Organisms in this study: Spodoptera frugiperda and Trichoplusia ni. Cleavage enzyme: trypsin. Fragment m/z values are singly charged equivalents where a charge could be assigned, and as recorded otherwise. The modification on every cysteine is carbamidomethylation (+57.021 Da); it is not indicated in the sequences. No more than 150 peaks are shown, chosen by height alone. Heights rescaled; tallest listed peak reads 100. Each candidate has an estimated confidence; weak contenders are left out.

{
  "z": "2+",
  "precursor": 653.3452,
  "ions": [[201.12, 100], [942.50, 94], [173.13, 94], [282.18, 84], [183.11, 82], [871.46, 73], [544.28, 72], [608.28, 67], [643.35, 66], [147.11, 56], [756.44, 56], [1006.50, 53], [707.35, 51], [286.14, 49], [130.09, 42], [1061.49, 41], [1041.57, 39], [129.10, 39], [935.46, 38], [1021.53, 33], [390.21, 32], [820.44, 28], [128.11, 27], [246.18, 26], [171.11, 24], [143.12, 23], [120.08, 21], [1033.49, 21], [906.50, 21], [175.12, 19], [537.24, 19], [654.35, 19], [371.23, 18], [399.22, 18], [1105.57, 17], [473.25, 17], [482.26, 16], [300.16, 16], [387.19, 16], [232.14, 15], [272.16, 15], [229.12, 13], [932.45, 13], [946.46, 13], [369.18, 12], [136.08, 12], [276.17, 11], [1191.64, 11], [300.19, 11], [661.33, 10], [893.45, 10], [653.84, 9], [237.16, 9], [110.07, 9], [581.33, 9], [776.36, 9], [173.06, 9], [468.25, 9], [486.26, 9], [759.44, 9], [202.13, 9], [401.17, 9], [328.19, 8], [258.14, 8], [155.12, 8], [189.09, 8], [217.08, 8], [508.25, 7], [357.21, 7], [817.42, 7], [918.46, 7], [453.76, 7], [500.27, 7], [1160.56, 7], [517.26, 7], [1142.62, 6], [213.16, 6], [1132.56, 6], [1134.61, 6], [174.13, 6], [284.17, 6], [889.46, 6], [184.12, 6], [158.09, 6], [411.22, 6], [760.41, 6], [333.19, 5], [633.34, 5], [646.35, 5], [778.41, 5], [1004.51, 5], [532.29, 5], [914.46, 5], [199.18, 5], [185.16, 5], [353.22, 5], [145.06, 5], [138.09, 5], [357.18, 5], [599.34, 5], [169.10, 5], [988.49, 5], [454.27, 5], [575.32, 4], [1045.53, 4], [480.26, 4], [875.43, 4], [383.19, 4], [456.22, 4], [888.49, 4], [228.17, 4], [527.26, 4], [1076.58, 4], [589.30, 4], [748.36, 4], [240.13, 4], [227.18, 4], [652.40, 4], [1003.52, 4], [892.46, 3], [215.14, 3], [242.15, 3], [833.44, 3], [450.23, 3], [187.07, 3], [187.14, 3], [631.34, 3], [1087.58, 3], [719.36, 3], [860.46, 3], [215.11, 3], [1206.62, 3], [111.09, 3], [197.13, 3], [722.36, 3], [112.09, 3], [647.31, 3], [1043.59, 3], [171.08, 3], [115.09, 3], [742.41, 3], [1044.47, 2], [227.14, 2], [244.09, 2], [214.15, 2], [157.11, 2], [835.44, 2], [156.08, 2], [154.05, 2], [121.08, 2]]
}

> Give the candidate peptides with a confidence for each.
1. VTVADLVAM(+15.99)GTGR: 99%

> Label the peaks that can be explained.
201.12 = b2+, 942.50 = y10-CH4SO+, 173.13 = a2+, 282.18 = b3-H2O+, 183.11 = b2-H2O+, 871.46 = y9-CH4SO+, 544.28 = y11-H2O++, 608.28 = y6+, 643.35 = y7-CH4SO+, 756.44 = y8-CH4SO+, 1006.50 = y10+, 707.35 = y7+, 286.14 = internal-VAD, 1041.57 = y11-CH4SO+, 935.46 = y9+, 390.21 = y4+, 820.44 = y8+, 171.11 = internal-VA, 143.12 = internal-VA-CO, 175.12 = y1+, 537.24 = y5+, 371.23 = b4+, 399.22 = internal-VADL, 1105.57 = y11+, 473.25 = y5-CH4SO+, 300.16 = internal-ADL, 387.19 = internal-TVAD, 232.14 = y2+, 272.16 = internal-TVA, 229.12 = internal-DL, 300.19 = b3+, 581.33 = b6-H2O+, 468.25 = b5-H2O+, 486.26 = b5+, 202.13 = b2+ isotope, 328.19 = internal-DLV, 1142.62 = y12-CH4SO+, 213.16 = internal-LV, 174.13 = a2+ isotope, 184.12 = b2-H2O+ isotope, 158.09 = y1-NH3+, 333.19 = y3+, 185.16 = internal-LV-CO, 353.22 = b4-H2O+, 599.34 = b6+, 988.49 = y10-H2O+, 187.07 = internal-AD, 215.11 = y2-NH3+, 1206.62 = y12+, 112.09 = immonium R-NH3, 157.11 = y1-H2O+

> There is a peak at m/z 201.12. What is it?
m/z 201.12 = b2+; the first 2 residues (VT), charge 1+.